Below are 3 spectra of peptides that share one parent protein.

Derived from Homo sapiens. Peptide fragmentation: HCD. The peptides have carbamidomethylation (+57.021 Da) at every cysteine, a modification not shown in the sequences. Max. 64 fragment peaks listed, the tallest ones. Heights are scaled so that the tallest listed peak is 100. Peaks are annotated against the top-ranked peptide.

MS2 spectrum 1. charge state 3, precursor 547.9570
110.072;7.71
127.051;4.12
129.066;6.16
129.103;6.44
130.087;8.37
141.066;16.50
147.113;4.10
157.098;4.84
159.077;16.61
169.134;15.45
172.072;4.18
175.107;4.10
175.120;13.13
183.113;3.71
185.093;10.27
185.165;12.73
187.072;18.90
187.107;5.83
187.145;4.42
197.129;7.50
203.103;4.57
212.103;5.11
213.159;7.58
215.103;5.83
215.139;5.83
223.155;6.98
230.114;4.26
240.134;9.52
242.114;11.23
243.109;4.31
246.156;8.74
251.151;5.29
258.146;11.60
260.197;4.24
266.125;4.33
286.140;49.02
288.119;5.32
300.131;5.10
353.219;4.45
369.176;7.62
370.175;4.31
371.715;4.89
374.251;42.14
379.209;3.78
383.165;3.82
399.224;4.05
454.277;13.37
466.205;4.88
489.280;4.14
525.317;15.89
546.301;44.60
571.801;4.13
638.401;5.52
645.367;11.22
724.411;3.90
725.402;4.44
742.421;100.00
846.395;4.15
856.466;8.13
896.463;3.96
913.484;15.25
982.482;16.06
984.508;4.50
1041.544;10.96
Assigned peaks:
| m/z | ion |
|---|---|
| 374.25 | y3 |
| 489.28 | y4 |
| 546.30 | y5 |
| 645.37 | y6 |
| 742.42 | y7 |
| 371.72 | y7++ |
| 856.47 | y8 |
| 913.48 | y9 |
| 984.51 | y10 |
| 1041.54 | y11 |
| 571.80 | y12++ |
| 187.07 | b2 |
| 286.14 | b3 |
| 399.22 | b4 |
| 724.41 | y7-H2O |
| 725.40 | y7-NH3 |
| 896.46 | y9-NH3 |
| 159.08 | a2 |
| 258.15 | a3 |
| 212.10 | int TGA-H2O |
| 230.11 | int TGA |
| 243.11 | int AGN |
Peptide candidates: {"ADVLTTGAGNPVGDKLN": "90%"}

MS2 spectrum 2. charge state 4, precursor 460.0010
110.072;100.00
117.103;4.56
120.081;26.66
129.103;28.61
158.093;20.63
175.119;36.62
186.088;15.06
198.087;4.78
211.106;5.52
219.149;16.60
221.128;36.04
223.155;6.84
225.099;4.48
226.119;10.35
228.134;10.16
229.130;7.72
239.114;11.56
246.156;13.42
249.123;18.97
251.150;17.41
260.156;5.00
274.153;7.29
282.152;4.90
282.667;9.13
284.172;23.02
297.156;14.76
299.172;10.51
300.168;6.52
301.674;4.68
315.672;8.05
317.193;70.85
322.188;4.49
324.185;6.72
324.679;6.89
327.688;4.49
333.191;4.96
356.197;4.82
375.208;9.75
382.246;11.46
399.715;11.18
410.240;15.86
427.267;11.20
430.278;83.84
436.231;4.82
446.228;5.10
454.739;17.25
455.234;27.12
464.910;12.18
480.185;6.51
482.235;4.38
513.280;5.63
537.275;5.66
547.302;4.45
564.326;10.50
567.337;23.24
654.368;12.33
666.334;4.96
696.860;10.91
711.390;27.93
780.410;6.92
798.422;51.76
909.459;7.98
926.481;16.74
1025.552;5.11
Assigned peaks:
| m/z | ion |
|---|---|
| 175.12 | y1 |
| 246.16 | y2 |
| 317.19 | y3 |
| 430.28 | y4 |
| 567.34 | y5 |
| 284.17 | y5++ |
| 654.37 | y6 |
| 327.69 | y6++ |
| 711.39 | y7 |
| 356.20 | y7++ |
| 798.42 | y8 |
| 399.72 | y8++ |
| 926.48 | y9 |
| 1025.55 | y10 |
| 513.28 | y10++ |
| 427.27 | b4 |
| 564.33 | b5 |
| 282.67 | b5++ |
| 333.19 | b6++ |
| 158.09 | y1-NH3 |
| 229.13 | y2-NH3 |
| 300.17 | y3-NH3 |
| 780.41 | y8-H2O |
| 909.46 | y9-NH3 |
| 454.74 | y9-H2O++ |
| 455.23 | y9-NH3++ |
| 696.86 | y13-H2O++ |
| 226.12 | b2-NH3 |
| 297.16 | b3-NH3 |
| 410.24 | b4-NH3 |
| 547.30 | b5-NH3 |
| 274.15 | b5-NH3++ |
| 324.19 | b6-H2O++ |
| 324.68 | b6-NH3++ |
| 186.09 | int NA |
| 221.13 | int TF-CO |
| 223.16 | int IH-CO |
| 225.10 | int SH |
| 228.13 | int VQ |
| 239.11 | int HT |
| 249.12 | int TF |
| 251.15 | int IH |
| 299.17 | int NAI |
| 322.19 | int AIH |
| 436.23 | int NAIH |
| 110.07 | imm H |
| 120.08 | imm F |
Peptide candidates: {"KNAIHTFVQSGSHLAAR": "99%"}

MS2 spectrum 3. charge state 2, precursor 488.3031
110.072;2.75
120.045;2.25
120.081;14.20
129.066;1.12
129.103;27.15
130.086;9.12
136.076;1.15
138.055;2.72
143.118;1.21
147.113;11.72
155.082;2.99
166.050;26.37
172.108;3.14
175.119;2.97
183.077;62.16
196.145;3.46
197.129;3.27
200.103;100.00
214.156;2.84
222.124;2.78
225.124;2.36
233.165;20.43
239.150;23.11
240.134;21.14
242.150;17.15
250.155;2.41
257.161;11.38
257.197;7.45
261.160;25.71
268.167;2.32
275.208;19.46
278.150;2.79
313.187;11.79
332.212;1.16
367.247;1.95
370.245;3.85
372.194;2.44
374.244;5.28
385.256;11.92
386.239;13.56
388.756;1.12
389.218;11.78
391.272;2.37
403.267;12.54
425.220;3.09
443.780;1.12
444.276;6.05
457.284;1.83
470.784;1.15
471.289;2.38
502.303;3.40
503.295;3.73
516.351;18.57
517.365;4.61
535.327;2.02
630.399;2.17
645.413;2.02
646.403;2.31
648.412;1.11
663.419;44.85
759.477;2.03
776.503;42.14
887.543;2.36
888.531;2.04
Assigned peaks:
| m/z | ion |
|---|---|
| 147.11 | y1 |
| 275.21 | y2 |
| 403.27 | y3 |
| 516.35 | y4 |
| 663.42 | y5 |
| 332.21 | y5++ |
| 776.50 | y6 |
| 388.76 | y6++ |
| 200.10 | b2 |
| 313.19 | b3 |
| 129.10 | y1-H2O |
| 130.09 | y1-NH3 |
| 257.20 | y2-H2O |
| 385.26 | y3-H2O |
| 386.24 | y3-NH3 |
| 759.48 | y6-NH3 |
| 887.54 | y7-NH3 |
| 444.28 | y7-NH3++ |
| 183.08 | b2-NH3 |
| 172.11 | a2 |
| 214.16 | int QI-CO |
| 233.17 | int IF-CO |
| 242.15 | int QI |
| 257.16 | int QK |
| 261.16 | int IF |
| 370.25 | int IQK |
| 374.24 | int IFI |
| 389.22 | int QIF |
| 502.30 | int QIFI |
| 120.08 | imm F |
Peptide candidates: {"AQIFIQKK": "99%"}

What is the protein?
Catalase (CAT, P04040).

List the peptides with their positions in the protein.
ADVLTTGAGNPVGDKLN (24-40), AQIFIQKK (470-477), KNAIHTFVQSGSHLAAR (506-522).

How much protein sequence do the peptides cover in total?
Of 527 residues, they cover 42 (8%).